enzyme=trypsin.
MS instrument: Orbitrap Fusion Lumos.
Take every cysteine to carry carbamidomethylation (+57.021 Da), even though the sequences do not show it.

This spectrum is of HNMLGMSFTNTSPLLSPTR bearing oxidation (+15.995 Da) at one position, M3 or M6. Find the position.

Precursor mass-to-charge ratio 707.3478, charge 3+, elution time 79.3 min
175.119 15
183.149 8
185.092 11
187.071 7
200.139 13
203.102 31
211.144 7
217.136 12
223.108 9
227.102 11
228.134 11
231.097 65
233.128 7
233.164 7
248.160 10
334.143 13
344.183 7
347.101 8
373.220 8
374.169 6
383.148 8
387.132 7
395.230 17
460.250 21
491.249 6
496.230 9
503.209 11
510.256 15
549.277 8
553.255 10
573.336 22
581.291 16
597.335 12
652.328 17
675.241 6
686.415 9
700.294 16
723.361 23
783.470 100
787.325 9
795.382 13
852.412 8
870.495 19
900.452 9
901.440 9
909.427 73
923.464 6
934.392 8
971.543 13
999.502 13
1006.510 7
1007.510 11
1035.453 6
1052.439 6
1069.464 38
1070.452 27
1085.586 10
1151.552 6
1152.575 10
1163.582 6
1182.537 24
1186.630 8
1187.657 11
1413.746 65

Take b3 at 383.148, b4 at 496.230 and b5 at 553.255: this evidence fits M6 and not M3. M6 carries the modification: HNMLGM[Oxidation]SFTNTSPLLSPTR.

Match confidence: very high
Labelled peaks:
m/z 175.119: y1
m/z 373.220: y3
m/z 383.148: b3
m/z 460.250: y4
m/z 496.230: b4
m/z 553.255: b5
m/z 573.336: y5
m/z 686.415: y6
m/z 700.294: b6
m/z 783.470: y7
m/z 787.325: b7
m/z 870.495: y8
m/z 934.392: b8
m/z 971.543: y9
m/z 1035.453: b9
m/z 1085.586: y10
m/z 1186.630: y11